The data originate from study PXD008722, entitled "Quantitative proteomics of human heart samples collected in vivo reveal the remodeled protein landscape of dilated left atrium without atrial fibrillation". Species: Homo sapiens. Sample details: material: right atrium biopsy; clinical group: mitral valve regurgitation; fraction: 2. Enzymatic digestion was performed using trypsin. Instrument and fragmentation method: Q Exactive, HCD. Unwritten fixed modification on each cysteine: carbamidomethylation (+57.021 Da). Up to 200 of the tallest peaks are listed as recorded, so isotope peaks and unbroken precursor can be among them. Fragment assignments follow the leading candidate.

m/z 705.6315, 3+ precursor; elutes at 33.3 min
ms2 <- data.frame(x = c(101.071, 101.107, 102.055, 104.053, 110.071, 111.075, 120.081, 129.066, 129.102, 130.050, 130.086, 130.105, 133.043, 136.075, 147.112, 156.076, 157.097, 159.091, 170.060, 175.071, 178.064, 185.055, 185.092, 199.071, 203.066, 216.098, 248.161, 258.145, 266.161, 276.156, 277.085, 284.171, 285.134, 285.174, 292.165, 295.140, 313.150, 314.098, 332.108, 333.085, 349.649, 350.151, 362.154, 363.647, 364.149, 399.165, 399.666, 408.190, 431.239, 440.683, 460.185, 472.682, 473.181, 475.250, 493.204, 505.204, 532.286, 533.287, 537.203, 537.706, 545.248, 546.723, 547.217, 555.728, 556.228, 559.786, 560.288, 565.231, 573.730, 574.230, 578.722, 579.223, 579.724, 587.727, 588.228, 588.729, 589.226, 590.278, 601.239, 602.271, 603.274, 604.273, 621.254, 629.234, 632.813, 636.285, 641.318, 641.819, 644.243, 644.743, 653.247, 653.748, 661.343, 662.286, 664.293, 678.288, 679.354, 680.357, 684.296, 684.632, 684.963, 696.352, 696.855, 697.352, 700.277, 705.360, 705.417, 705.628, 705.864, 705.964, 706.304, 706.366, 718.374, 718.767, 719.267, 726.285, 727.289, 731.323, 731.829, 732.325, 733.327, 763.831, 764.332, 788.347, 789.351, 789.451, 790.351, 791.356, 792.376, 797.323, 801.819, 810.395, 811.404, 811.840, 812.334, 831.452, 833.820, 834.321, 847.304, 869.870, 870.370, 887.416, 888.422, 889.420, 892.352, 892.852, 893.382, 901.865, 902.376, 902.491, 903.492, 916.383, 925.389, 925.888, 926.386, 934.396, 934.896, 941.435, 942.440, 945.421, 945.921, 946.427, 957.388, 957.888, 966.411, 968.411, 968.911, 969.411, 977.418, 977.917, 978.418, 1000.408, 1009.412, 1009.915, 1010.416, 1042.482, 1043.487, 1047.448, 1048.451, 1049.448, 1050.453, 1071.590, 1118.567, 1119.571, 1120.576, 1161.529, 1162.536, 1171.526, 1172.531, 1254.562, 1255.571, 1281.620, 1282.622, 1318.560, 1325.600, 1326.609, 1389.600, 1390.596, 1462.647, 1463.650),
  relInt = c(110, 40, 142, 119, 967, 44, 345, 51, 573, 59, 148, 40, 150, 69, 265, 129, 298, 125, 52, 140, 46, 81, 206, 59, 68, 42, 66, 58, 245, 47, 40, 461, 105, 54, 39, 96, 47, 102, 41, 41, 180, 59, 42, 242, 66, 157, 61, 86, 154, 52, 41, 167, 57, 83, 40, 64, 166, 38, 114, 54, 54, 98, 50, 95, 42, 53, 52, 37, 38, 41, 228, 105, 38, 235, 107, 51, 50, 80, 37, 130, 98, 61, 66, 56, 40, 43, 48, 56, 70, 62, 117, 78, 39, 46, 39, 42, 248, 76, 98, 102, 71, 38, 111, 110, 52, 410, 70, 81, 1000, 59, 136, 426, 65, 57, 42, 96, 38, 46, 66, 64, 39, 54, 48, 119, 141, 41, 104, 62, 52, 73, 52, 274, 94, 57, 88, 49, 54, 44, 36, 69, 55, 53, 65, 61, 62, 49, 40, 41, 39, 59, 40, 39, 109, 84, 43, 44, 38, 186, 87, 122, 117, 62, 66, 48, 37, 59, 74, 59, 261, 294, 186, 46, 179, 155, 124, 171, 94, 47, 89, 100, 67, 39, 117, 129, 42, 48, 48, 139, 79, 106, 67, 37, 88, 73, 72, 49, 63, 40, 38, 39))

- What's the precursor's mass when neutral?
  Neutral mass: 2113.873 Da; formula: (m/z − 1.00728) × 3.

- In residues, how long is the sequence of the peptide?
  It contains 17 residues.

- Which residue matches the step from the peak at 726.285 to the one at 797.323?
  Between the peaks lies a gap of 71.038, matching alanine (A), for which the residue mass is 71.037.

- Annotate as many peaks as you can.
  imm Q 101.071
imm K 101.107
imm E 102.055
imm M 104.053
imm H 110.071
imm H iso1 111.075
imm F 120.081
y1-H2O 129.102
y1-NH3 130.086
y1-H2O iso1 130.105
y1 147.112
a2 157.097
b2 185.092
SQ internal 216.098
y2-H2O 266.161
M(+15.99)E internal 277.085
y2 284.171
FH internal 285.134
y2 iso1 285.174
b3-H2O 295.140
b3 313.150
b6++ 363.647
b6++ iso1 364.149
b7++ 399.165
b7++ iso1 399.666
y3 431.239
b4 460.185
b8++ 472.682
b8++ iso1 473.181
y4 532.286
y4 iso1 533.287
b9++ 537.203
b9++ iso1 537.706
b10-H2O++ 578.722
b10-H2O++ iso1 579.223
b10-H2O++ iso2 579.724
b10++ 587.727
b10++ iso1 588.228
b10++ iso2 588.729
b10++ iso3 589.226
b11-H2O++ 644.243
b11-H2O++ iso1 644.743
b11++ 653.247
b11++ iso1 653.748
y5-H2O 661.343
b6-CH4SO 662.286
y5 679.354
y5 iso1 680.357
p-CH4SO+++ 684.296
p-CH4SO+++ iso1 684.632
p-CH4SO+++ iso2 684.963
p+++ 705.628
p+++ iso1 705.964
p+++ iso2 706.304
b12++ 718.767
b12++ iso1 719.267
b6 726.285
b6 iso1 727.289
y12-CH4SO++ 731.829
y12-CH4SO++ iso1 732.325
b7-CH4SO 733.327
y12++ 763.831
y12++ iso1 764.332
b7 797.323
y6 810.395
y6 iso1 811.404
b14-H2O++ 833.820
b14-H2O++ iso1 834.321
y14-CH4SO++ 869.870
y14-CH4SO++ iso1 870.370
y14++ 901.865
y7 941.435
y7 iso1 942.440
y15-NH3++ 957.388
y15-NH3++ iso1 957.888
y16-CH4SO++ 977.418
y16-CH4SO++ iso1 977.917
y16-CH4SO++ iso2 978.418
y16-H2O++ 1000.408
y16++ 1009.412
y16++ iso1 1009.915
y16++ iso2 1010.416
y8 1042.482
y8 iso1 1043.487
y9 1171.526
y9 iso1 1172.531
y10-CH4SO 1254.562
y10-CH4SO iso1 1255.571
y10 1318.560
y11-CH4SO 1325.600
y11-CH4SO iso1 1326.609
y11 1389.600
y11 iso1 1390.596
y12-CH4SO 1462.647
y12-CH4SO iso1 1463.650

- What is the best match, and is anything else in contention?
  PSQM(+15.99)EHAM(+15.99)ETMMFTFHK
Match confidence: 99%
Other possibilities: nothing close
Likely also present: DSECCGDQLCVWGHCTK [z=3] - b2 203.066, y2 248.161, b3 332.108, y3 408.190, y4 545.248, y5 602.271, y6 788.347, y7 887.416, y8 1047.448